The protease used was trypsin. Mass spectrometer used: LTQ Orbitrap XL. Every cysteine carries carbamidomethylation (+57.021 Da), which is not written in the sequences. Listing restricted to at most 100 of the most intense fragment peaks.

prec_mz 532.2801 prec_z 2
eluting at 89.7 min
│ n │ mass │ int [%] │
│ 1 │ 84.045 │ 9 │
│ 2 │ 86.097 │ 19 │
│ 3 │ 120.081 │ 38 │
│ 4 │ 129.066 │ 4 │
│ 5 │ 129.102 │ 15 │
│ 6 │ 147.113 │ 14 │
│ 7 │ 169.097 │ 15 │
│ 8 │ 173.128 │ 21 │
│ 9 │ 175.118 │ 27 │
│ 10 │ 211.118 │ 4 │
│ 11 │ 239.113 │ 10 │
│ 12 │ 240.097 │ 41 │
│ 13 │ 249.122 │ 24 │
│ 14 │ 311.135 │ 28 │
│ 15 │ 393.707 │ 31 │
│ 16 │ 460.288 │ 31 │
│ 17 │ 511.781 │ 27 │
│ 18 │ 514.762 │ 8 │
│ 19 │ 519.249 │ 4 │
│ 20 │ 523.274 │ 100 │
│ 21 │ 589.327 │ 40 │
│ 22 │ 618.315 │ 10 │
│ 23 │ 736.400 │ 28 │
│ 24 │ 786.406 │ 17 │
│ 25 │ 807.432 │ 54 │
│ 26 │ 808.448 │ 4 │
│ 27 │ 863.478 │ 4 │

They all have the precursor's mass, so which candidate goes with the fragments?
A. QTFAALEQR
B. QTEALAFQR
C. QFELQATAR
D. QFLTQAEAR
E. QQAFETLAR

E, that is, QQAFETLAR. The b and y ions that match come to 2 for A, 1 for B, 1 for C, 2 for D and 5 for E.

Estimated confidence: 0.99
Ion assignments: 84.045 -> imm E-H2O, 86.097 -> imm L/I, 120.081 -> imm F, 175.118 -> y1, 239.113 -> b2-H2O, 240.097 -> b2-NH3, 311.135 -> b3-NH3, 460.288 -> y4, 523.274 -> prec-H2O++, 589.327 -> y5, 736.400 -> y6, 807.432 -> y7